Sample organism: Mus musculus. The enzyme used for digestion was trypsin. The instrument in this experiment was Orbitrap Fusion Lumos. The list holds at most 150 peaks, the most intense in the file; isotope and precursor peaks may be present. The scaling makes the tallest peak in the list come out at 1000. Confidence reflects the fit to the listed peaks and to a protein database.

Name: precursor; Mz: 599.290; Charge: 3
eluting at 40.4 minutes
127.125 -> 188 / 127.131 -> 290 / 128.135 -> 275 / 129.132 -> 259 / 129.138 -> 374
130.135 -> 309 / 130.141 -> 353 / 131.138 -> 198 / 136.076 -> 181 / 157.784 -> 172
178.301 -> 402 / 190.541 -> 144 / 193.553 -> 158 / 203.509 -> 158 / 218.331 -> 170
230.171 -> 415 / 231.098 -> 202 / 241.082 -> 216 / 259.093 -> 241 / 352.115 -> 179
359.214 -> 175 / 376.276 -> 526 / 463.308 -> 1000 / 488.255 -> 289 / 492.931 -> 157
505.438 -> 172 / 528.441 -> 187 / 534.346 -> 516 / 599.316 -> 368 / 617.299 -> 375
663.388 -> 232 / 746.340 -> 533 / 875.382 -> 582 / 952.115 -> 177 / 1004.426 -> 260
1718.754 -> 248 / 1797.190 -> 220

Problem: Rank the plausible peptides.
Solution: [TMT6plex]-EEEEEEEEASK[TMT6plex] 99%

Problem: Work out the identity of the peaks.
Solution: 127.125 -> reporter, 127.131 -> reporter, 128.135 -> reporter, 129.132 -> reporter, 129.138 -> reporter, 130.135 -> reporter, 130.141 -> reporter, 131.138 -> reporter, 230.171 -> tag ion, 231.098 -> internal-EE-28, 241.082 -> internal-EE-18, 259.093 -> internal-EE, 359.214 -> b1, 376.276 -> y1, 463.308 -> y2, 488.255 -> b2, 534.346 -> y3, 617.299 -> b3, 663.388 -> y4, 746.340 -> b4, 875.382 -> b5, 1004.426 -> b6